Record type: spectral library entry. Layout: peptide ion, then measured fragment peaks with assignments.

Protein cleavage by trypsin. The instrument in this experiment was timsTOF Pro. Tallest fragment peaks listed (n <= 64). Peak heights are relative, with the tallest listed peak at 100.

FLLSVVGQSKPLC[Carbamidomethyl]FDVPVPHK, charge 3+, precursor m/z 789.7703
258.125 8
261.161 24 b2+
288.198 8
300.189 7 internal-LSV
316.161 6
348.194 9
366.175 6
371.238 6
374.242 13 b3+
381.228 11 y3+
382.225 6
413.276 6 internal-LLSV
415.268 10
434.124 6
439.336 6
443.264 11 b4-H2O+
452.287 7
461.275 6 b4+
479.678 6
491.266 11
500.280 6
542.271 8
560.343 10 b5+
577.338 13 y5+
577.359 9
585.718 7
597.306 6 y10-H2O++
604.323 8
640.282 6
641.404 12 b6-H2O+
650.375 6
654.839 9 y11++
676.408 19 y6+
693.925 6
703.043 8
715.905 7
732.360 6
757.381 6
761.271 6
775.882 7
780.306 7
782.128 7
782.352 7
783.762 7 parent-H2O+++
826.933 7
827.443 8
832.937 6
846.936 6
873.878 6
895.971 9 b16++
972.434 10
974.036 6
985.459 7
997.535 33 y18++
998.037 50 y18++ iso1
998.557 6
1112.070 8
1308.667 12 y11+
1523.812 22 y13+
1577.718 47
1708.887 60 y15+
1807.947 72 y16+
1907.011 20 y17+
2107.137 100 y19+
Confidence: firm

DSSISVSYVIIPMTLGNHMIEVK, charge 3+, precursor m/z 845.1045
251.101 3 internal-SY
254.075 4
272.085 8 b3-H2O+
272.173 2
290.101 2 b3+
350.169 14 internal-VSY
376.220 3 internal-YVI
385.171 12 b4-H2O+
399.154 3
403.175 2 b4+
419.192 3
437.205 3 internal-SVSY
440.178 6
445.239 3
454.191 4
458.186 3
463.253 14 internal-SYVI
472.200 8 b5-H2O+
490.213 5 b5+
527.262 3
532.275 2
536.271 8
543.277 4
550.287 3
553.256 6
558.323 6
562.323 4
571.273 5 b6-H2O+
571.319 3
576.337 10
599.313 6
603.350 3
631.342 11
640.295 3
645.357 2
649.356 14
676.315 6 b7+
684.409 2
716.436 4
745.428 2
751.348 3
756.401 3 y6+
762.431 3
772.083 2
798.430 10 y14++
802.346 3
803.380 2
821.368 4 b8-H2O+
927.486 3 y8+
973.012 6 y17++
980.612 19
1035.514 9
1040.548 4 y9+
1124.521 3
1141.610 7 y10+
1272.659 5 y11+
1351.661 8 y12-H2O+
1369.691 100 y12+
1422.806 3
1482.773 17 y13+
1694.934 8 y15+
1857.995 5 y16+
2045.099 4
2131.125 14 y19+
Confidence: firm

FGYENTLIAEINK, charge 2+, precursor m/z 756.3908
286.100 4
340.190 3
368.155 5 b3+
374.236 8 y3+
399.163 7
407.158 3
469.209 5 a4+
486.289 16
497.199 4 b4+
503.283 8 y4+
512.247 9
516.310 4
540.331 3
562.276 3
574.318 32 y5+
594.219 4 b5-NH3+
611.244 4 b5+
613.833 17
617.332 12
642.345 3
667.273 3
677.260 3
687.400 26 y6+
695.267 9 b6-NH3+
716.353 3
732.357 6
748.351 4
753.370 4
758.353 3
772.455 3
780.357 5
790.339 6
800.484 28 y7+
807.357 9 b7-H2O+
840.333 3
887.477 4
896.383 5
901.530 15 y8+
944.438 4
951.426 3
992.477 3 b9-NH3+
998.559 7
1001.459 15
1001.491 3
1015.574 24 y9+
1016.522 9
1027.420 9
1116.487 10
1126.594 3 y10-H2O+
1129.600 3
1137.525 4
1144.614 13 y10+
1226.660 6
1227.660 13
1284.541 6
1290.659 3 y11-NH3+
1302.564 20
1337.700 3
1364.700 4 y12+
1399.614 71
1476.711 4
1493.755 6
1511.766 20 parent+
1512.702 100
Confidence: firm

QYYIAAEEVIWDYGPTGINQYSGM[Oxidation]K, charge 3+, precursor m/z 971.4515
437.168 9
438.200 11 y4+
455.191 7 b3+
465.178 6 internal-WDY
522.196 8 internal-WDYG
534.218 6
549.263 4
568.277 8 b4+
601.265 15 y5+
612.318 6
622.281 21 b5-NH3+
625.798 5 y12-H2O++
639.310 8 b5+
643.308 7
692.311 5
703.327 5
729.316 11 y6+
771.349 4
801.882 4
831.394 5
839.391 15 b7+
843.361 34 y7+
858.881 4
860.412 5
914.429 4 y16-H2O++
949.442 8
951.960 5
959.775 5
966.467 5
968.436 11 b8+
1013.464 22 y9+
1049.486 13 b9-H2O+
1067.500 75 b9+
1180.586 71 b10+
1211.570 94 y11+
1250.579 12 y12-H2O+
1268.589 100 y12+
1366.661 24 b11+
1418.685 11
1431.657 71 y13+
1481.695 21 b12+
1529.663 6 y14-NH3+
1546.678 20 y14+
1643.739 15
1701.773 13 b14+
1732.764 41 y15+
1845.851 12 y16+
1928.891 7
1939.887 7 b17-NH3+
2071.975 5
2227.118 8
2274.028 7 y20+
2294.119 5
2312.095 6 b20+
2327.055 6 y21-H2O+
2346.064 6
2356.175 6
2458.154 9 y22+
2469.261 6
2682.333 6
2816.318 5
2877.336 7
2894.330 18
2909.363 7
Confidence: firm

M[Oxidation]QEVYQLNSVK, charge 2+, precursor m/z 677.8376
223.107 18
276.101 22 b2+
313.183 11
329.217 20
361.130 15
405.143 33 b3+
420.224 22
423.146 14
436.221 12
447.258 29 y4+
474.755 13
481.213 17
481.240 13
498.268 12
504.211 24 b4+
525.217 38
527.169 12
528.781 23
531.257 19
534.179 13
536.763 12
552.193 11
560.348 13 y5+
573.297 21
579.271 15
615.275 11
619.328 12
630.273 22
638.342 11
641.392 21
647.263 24
660.812 32
661.368 33
663.282 12
672.375 11
688.399 43 y6+
698.417 100
732.402 30
774.312 25
789.428 53
801.410 16
814.385 15
827.462 22
831.404 11
849.346 13
851.457 87 y7+
928.457 46
950.526 34 y8+
986.457 35
999.508 66
1056.552 14
1079.565 74 y9+
1086.536 43
1090.557 16
1091.518 18
1177.541 14
1290.655 39
1336.651 39
1337.598 20
1338.592 22
1353.714 23
1354.671 48 parent+
1355.585 36
1709.080 24
Confidence: firm

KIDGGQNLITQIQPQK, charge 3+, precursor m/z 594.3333
258.143 6 y2-NH3+
266.073 9
337.153 7
341.109 6
343.193 12
355.197 7 y3-NH3+
357.183 6 b7++
371.220 7 y6++
372.222 44 y3+
373.168 8
382.696 6
391.212 9
396.689 9
399.729 12
404.724 7 b8-H2O++
405.710 7
421.738 13 y7++
429.194 6
449.196 8
453.082 7
454.233 9 b5-NH3+
455.261 6
471.254 11 b5+
483.253 19 y4-NH3+
488.282 9
490.288 6
506.219 6
512.283 8 b10-NH3++
517.807 9
528.771 6
557.557 9
575.253 8
578.240 8
583.254 6
588.664 7 parent-NH3+++
599.313 28 b6+
605.324 7
613.363 41 y5+
621.609 6
629.850 7
652.804 10
679.324 7
695.339 8 b7-H2O+
696.330 39 b7-NH3+
713.357 85 b7+
724.393 13 y6-NH3+
724.422 7
726.402 7
732.734 9
735.879 7
748.405 6
766.345 6
798.441 21 a8+
803.235 8
809.419 7 b8-NH3+
826.441 100 b8+
842.475 72 y7+
844.484 24
939.528 10 b9+
955.552 10 y8+
956.558 24
1050.512 6
1122.615 19
1170.638 9
Confidence: firm